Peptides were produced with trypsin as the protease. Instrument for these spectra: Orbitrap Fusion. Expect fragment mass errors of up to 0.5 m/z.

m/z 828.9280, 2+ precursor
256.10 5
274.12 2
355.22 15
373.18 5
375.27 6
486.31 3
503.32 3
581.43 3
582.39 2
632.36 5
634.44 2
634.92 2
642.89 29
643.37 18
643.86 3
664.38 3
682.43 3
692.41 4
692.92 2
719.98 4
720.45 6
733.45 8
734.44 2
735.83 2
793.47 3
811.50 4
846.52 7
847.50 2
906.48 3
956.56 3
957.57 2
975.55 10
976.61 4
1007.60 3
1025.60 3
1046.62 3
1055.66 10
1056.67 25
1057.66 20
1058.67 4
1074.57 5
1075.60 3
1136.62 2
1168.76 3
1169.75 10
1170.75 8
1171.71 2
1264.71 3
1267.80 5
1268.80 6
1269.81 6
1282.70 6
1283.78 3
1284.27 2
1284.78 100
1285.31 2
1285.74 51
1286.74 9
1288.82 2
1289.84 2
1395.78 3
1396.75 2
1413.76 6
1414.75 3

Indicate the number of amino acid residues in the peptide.
It has 15 residues.

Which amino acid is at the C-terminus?
Lysine, i.e. K.

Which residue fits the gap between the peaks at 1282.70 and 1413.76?
Measured gap 131.06 versus residue mass 131.04: a match to methionine (M).

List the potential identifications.
DASVPIVELTEQMPK (99%)

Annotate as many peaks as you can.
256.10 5 b3-H2O
274.12 2 b3
355.22 15 b4-H2O
373.18 5 b4
375.27 6 y3
486.31 3 y4-NH3
503.32 3 y4
581.43 3 unknown
582.39 2 unknown
632.36 5 y5
634.44 2 unknown
634.92 2 unknown
642.89 29 y11^2
643.37 18 unknown
643.86 3 unknown
664.38 3 b7-H2O
682.43 3 b7
692.41 4 y12^2
692.92 2 unknown
719.98 4 unknown
720.45 6 unknown
733.45 8 y6
734.44 2 y6 iso1
735.83 2 unknown
793.47 3 b8-H2O
811.50 4 b8
846.52 7 y7
847.50 2 y7 iso1
906.48 3 b9-H2O
956.56 3 unknown
957.57 2 unknown
975.55 10 y8
976.61 4 y8 iso1
1007.60 3 b10-H2O
1025.60 3 b10
1046.62 3 unknown
1055.66 10 unknown
1056.67 25 y9-H2O
1057.66 20 y9-H2O iso1
1058.67 4 unknown
1074.57 5 y9
1075.60 3 y9 iso1
1136.62 2 b11-H2O
1168.76 3 unknown
1169.75 10 y10-H2O
1170.75 8 y10-H2O iso1
1171.71 2 unknown
1264.71 3 b12-H2O
1267.80 5 y11-NH3
1268.80 6 unknown
1269.81 6 unknown
1282.70 6 b12
1283.78 3 b12 iso1
1284.27 2 unknown
1284.78 100 y11
1285.31 2 unknown
1285.74 51 unknown
1286.74 9 unknown
1288.82 2 unknown
1289.84 2 unknown
1395.78 3 b13-H2O
1396.75 2 unknown
1413.76 6 b13
1414.75 3 b13 iso1